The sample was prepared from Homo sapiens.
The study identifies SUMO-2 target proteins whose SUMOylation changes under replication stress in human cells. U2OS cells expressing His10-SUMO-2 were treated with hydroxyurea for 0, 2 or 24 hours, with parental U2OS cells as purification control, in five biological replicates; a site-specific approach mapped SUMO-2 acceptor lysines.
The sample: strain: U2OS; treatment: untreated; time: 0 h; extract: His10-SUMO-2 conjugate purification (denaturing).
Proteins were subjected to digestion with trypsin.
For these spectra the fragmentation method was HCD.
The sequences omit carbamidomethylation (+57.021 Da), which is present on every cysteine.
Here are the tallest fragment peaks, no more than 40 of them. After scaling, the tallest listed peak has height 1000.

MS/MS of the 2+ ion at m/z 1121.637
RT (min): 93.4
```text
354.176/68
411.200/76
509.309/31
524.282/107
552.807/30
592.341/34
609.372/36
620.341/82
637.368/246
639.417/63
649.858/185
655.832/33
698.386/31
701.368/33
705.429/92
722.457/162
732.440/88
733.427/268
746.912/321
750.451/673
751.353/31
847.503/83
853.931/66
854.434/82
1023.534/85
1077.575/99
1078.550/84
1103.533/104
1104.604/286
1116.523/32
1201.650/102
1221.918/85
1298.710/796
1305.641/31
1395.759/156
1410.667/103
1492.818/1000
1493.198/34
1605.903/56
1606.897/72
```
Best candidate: GPQQLLLPPPPPPPPAAALDGAK, probable, 90%
PTMs: none
Molecular formula: C105H168N26O28
Protein: Forkhead box protein G1 (FOXG1, P55316)
Protein positions: 98-120
Protein's organism: Homo sapiens
Observed mass: 2241.259 Da
Peak identities:
- 1104.604: y12
- 552.807: y12^2
- 1201.650: y13
- 1298.710: y14
- 649.858: y14^2
- 1395.759: y15
- 698.386: y15^2
- 1492.818: y16
- 746.912: y16^2
- 1605.903: y17
- 411.200: b4
- 524.282: b5
- 637.368: b6
- 750.451: b7
- 847.503: b8
- 620.341: b6-NH3
- 732.440: b7-H2O
- 733.427: b7-NH3
- 609.372: a6
- 722.457: a7
- 354.176: PQQ internal
- 1606.897: y17 iso1